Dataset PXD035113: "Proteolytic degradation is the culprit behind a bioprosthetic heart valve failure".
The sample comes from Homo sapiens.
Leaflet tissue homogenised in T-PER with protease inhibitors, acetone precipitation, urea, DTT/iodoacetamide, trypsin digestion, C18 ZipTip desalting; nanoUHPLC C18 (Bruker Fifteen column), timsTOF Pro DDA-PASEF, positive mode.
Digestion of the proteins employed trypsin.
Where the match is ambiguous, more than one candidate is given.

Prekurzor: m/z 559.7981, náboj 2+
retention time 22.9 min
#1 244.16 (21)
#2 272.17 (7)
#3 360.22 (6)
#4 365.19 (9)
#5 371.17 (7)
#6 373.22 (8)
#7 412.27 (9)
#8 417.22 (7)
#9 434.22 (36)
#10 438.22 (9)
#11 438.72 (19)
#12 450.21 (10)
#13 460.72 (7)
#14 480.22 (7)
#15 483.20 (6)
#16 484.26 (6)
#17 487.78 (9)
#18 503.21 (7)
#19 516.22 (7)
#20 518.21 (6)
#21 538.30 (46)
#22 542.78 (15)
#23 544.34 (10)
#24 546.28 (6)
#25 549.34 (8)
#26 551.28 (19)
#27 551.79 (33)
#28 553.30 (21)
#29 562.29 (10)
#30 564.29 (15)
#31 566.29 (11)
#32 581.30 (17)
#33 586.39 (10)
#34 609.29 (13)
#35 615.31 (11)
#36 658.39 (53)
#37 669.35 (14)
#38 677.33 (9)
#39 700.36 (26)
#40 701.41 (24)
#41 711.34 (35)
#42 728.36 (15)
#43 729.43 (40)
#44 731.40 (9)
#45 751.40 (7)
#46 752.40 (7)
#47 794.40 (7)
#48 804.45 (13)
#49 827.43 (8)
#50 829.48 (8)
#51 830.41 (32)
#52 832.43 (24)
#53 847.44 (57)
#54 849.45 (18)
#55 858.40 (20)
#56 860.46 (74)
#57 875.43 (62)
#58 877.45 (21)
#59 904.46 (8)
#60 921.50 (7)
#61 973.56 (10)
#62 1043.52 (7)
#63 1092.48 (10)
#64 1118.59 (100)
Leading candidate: [Carbamyl]-RPHFFFPK
Confidence: toss-up
Other candidates: -
Fragment annotation:
precursor	1118.59
b6	875.43
y4	538.30
b3	434.22
b5-NH3	711.34
a4	553.30
y2	244.16
b6-NH3	858.40
precursor-NH3²⁺	551.28
b4	581.30
b5	728.36
b6²⁺	438.22
y3-H2O	373.22